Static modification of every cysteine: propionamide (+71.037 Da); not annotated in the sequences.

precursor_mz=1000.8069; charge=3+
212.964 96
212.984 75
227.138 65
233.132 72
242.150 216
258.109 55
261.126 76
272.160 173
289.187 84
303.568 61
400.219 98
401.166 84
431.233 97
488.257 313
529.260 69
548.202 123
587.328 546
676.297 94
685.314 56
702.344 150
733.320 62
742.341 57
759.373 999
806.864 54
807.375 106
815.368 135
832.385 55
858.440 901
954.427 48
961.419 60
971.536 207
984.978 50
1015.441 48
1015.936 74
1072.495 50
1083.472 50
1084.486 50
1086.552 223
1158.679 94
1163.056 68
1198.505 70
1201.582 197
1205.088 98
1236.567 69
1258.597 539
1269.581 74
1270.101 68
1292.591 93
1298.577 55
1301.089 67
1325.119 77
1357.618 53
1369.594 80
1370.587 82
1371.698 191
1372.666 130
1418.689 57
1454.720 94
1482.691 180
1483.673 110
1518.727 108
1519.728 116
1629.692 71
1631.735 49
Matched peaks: 431.233 -> y4; 488.257 -> y5; 587.328 -> y6; 702.344 -> y7; 759.373 -> y8; 858.440 -> y9; 971.536 -> y10; 1086.552 -> y11; 1201.582 -> y12; 1258.597 -> y13; 1371.698 -> y14; 1518.727 -> y15; 984.978 -> y19^2; 1163.056 -> y23^2; 1236.567 -> y24^2; 1301.089 -> y25^2; 272.160 -> b3; 400.219 -> b4; 529.260 -> b5; 676.297 -> b6; 733.320 -> b7; 832.385 -> b8; 961.419 -> b9; 1298.577 -> b12; 1369.594 -> b13; 685.314 -> b13^2; 1482.691 -> b14; 1629.692 -> b15; 815.368 -> b15^2; 1015.441 -> b19^2; 742.341 -> y8-NH3; 1454.720 -> y15-CH4SO; 1292.591 -> y25-NH3^2; 1418.689 -> b14-CH4SO; 806.864 -> b15-NH3^2; 233.132 -> int(IM[Oxidation]-CO); 242.150 -> int(LQ); 258.109 -> int(QE); 261.126 -> int(IM[Oxidation]); 401.166 -> int(IGDD); 1015.936 -> b19^2 13C; 1370.587 -> b13 13C; 1519.728 -> y15 13C
Putative peptide: SALQEM[Oxidation]GVEAHEAIM[Oxidation]IGDDIVGDVGGAQR (99%)
Explained intensity: 81%
Bonds covered: 22 of 28
Protein: Phospholysine phosphohistidine inorganic pyrophosphate phosphatase (LHPP, Q0VD18)

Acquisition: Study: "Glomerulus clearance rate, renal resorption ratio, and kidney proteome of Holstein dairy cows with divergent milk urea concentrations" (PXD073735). Taxon: Bos taurus. The sample: strain: German Holstein; material: kidney cortex and medulla; medium: total mixed ration, 15% crude protein. Digested with trypsin. Measured on Q Exactive HF.